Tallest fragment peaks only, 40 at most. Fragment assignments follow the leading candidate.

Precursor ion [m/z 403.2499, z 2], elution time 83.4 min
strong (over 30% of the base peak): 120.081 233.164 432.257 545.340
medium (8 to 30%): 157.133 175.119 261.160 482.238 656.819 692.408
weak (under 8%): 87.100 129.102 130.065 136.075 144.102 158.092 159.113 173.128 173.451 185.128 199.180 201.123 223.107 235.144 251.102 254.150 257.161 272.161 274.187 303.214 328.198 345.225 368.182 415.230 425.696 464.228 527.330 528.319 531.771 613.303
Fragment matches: 175.119 (y1 +R); 274.187 (y2 +V); 345.225 (y3 +A); 432.257 (y4 +S); 545.340 (y5 +L); 692.408 (y6 +F); 261.160 (b2 +LF); 158.092 (y1-NH3); 257.161 (y2-NH3); 328.198 (y3-NH3); 415.230 (y4-NH3); 527.330 (y5-H2O); 528.319 (y5-NH3); 233.164 (a2); 173.128 (internal LS-CO); 201.123 (internal LS); 254.150 (internal LSA-H2O); 272.161 (internal LSA); 120.081 (imm F)
Putative peptide: LFLSAVR (very strong)
Modified residues: none
Intensity explained: 78%
Organism: [Clostridium] asparagiforme
Neutral mass: 804.485 Da
Residues the ladder does not order: none

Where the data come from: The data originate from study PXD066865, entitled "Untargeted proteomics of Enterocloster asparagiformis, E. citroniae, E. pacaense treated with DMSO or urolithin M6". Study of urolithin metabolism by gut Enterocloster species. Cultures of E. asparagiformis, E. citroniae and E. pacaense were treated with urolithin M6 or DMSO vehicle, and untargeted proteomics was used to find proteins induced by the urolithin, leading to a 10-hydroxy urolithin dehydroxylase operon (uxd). Experimental condition: material: cell lysate; treatment: vehicle (DMSO); time: 4 h. Digestion: trypsin. Instrument for these spectra: Orbitrap Fusion.